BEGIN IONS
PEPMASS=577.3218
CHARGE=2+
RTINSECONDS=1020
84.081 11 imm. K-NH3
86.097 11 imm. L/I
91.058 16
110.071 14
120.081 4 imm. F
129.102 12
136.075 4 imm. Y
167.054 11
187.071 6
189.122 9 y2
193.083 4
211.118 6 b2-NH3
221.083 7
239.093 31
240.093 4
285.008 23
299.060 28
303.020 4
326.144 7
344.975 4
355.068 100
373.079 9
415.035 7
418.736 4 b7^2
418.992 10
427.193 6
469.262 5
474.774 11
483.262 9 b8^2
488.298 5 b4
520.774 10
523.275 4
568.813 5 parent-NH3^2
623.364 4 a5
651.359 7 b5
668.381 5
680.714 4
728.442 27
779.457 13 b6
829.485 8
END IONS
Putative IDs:
1. ARFLYKGEGL [99%]
Molecular formula: C54H84N14O14
Mass error: -0.1 ppm
Cleavages seen: 5 of 9
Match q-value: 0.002

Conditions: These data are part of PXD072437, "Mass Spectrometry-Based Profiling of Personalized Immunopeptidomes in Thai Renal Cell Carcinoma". The specimen is from Homo sapiens. The sample: material: kidney tumour tissue; clinical group: renal cell carcinoma; extract: HLA class I immunopeptides (W6/32 immunoprecipitation); fraction: 3. Keep in mind that nobody digested this sample with a protease before measuring it. Instrument: Q Exactive HF.